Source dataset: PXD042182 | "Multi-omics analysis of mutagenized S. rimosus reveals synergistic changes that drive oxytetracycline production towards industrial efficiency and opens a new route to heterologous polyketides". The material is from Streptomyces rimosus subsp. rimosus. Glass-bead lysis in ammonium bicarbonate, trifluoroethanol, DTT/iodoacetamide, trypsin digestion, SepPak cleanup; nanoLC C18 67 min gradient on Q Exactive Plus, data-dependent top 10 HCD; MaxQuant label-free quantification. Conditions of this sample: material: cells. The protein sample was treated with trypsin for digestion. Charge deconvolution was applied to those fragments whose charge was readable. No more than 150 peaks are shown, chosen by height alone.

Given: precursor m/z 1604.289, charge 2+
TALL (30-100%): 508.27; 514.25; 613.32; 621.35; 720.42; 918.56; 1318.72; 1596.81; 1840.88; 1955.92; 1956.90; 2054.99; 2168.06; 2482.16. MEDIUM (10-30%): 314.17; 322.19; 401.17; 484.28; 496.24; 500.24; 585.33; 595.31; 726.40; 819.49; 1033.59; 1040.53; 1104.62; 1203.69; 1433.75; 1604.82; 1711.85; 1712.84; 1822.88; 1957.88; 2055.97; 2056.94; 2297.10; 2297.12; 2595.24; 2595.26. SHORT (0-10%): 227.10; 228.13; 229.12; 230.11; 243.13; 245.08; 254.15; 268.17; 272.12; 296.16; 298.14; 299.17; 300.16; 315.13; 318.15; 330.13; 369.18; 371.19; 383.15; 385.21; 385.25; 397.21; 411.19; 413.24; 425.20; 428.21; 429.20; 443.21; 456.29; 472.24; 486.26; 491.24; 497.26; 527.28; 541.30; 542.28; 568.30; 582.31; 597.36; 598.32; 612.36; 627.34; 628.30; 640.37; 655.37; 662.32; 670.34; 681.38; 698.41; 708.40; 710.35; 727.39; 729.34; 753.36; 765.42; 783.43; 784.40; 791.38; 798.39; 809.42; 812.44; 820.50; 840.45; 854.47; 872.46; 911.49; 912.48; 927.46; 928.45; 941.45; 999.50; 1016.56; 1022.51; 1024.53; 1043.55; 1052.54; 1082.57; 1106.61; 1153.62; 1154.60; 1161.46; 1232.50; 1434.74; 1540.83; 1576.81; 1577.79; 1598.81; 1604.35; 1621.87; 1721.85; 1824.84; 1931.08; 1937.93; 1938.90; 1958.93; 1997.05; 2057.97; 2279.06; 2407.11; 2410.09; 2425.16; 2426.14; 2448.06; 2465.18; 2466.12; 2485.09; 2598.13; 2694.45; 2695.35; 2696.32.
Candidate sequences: {"EAIEAVIGQEIVDEDYDDVADVVVLWFR": "near certain"}
Mods: none | Chemical formula: C145H219N33O49 | Monoisotopic mass: 3206.5659 Da | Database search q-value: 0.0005 | Protein: DUF3052 domain-containing protein (SRIMR7_28270, A0ABY3Z6W5)
Explained peaks:
243.13 → IE internal
245.08 → DE internal
296.16 → b3-18
299.17 → IGQ internal
300.16 → EAV internal
314.17 → b3
315.13 → GQE internal
322.19 → y2
330.13 → DDV internal
371.19 → QEI internal
385.21 → AIEA internal
401.17 → DDVA internal
413.24 → IEAV internal
425.20 → b4-18
428.21 → IGQE internal
443.21 → b4
486.26 → a5
491.24 → y3-17
496.24 → b5-18
508.27 → y3
514.25 → b5
585.33 → a6
595.31 → b6-18
613.32 → b6
621.35 → y4
698.41 → a7
708.40 → b7-18
720.42 → y5
726.40 → b7
765.42 → b8-18
783.43 → b8
819.49 → y6
911.49 → b9
918.56 → y7
1016.56 → y8-17
1022.51 → b10-18
1033.59 → y8
1040.53 → b10
1104.62 → y9
1153.62 → b11
1203.69 → y10
1318.72 → y11
1433.75 → y12
1596.81 → y13
1711.85 → y14
1822.88 → y15-18
1840.88 → y15
1938.90 → y16-17
1955.92 → y16
2054.99 → y17
2168.06 → y18
2297.10 → y19
2425.16 → y20
2465.18 → y21-17
2595.26 → y22